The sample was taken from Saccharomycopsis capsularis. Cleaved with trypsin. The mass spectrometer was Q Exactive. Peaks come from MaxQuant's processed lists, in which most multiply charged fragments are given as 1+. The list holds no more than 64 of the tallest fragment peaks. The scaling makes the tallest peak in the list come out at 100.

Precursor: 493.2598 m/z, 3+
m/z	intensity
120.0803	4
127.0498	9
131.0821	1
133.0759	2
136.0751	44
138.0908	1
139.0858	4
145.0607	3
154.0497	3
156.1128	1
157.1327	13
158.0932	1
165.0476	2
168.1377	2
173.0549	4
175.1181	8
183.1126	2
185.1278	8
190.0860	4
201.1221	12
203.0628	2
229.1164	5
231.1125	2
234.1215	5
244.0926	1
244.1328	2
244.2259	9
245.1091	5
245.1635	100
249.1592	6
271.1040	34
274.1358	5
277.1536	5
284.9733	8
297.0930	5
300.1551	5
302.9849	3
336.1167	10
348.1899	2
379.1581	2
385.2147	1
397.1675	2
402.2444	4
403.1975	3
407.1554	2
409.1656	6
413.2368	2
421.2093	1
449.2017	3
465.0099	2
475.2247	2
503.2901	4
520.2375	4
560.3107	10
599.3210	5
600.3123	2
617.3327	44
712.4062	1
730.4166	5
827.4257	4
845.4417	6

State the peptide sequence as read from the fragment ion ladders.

Given a precursor m/z of 493.2598 and a charge of 3+, the neutral mass equals 1476.758 Da.

y ladder from the C-terminus, baseline water + proton = 19.018:
y1 175.1181: +156.1003 = R
y3 402.2444: +227.1263 = possibly A + R, or L/I + N, or Q + V (order not shown)
y4 503.2901: +101.0457 = T
y5 560.3107: +57.0206 = G
y6 617.3327: +57.0220 = G
y7 730.4166: +113.0839 = L/I
y8 845.4417: +115.0251 = D
Step from the final y ion to the whole peptide (MH+): 632.32 = a gap of unknown composition

b ladder from the N-terminus, baseline proton = 1.007:
b2 173.0549: +172.0476 = possibly D + G (order not shown)
b3 336.1167: +163.0618 = Y
b4 449.2017: +113.0850 = L/I
b5 520.2375: +71.0358 = A

From b 520.2375, y 845.4417 and the neutral mass: 113.09 = L/I

Putting the steps together: [gap 172.0476]YLALDLGGT[gap 227.1263]R. This is not a full sequence. L stands for leucine or isoleucine, which have the same mass.

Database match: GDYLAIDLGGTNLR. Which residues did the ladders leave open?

172.0476 Da is GD, whose residues add up to 172.048.
227.1263 Da is NL, whose residues add up to 227.127.
Its calculated mass is 1476.757 Da, and the precursor gives 1476.758.

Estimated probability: 99%
Annotated peaks: {"617.3327": "y6+", "136.0751": "Y immonium", "336.1167": "b3+", "560.3107": "y5+", "175.1181": "y1+", "845.4417": "y8+", "300.1551": "internal AID", "730.4166": "y7+", "599.3210": "y6-H2O+", "520.2375": "b5+", "173.0549": "b2+", "402.2444": "y3+", "827.4257": "y8-H2O+", "503.2901": "y4+", "449.2017": "b4+", "145.0607": "a2+", "348.1899": "internal YLA", "600.3123": "y6-NH3+", "413.2368": "internal LAID", "421.2093": "a4+", "385.2147": "y3-NH3+", "712.4062": "y7-H2O+", "158.0932": "y1-NH3+"}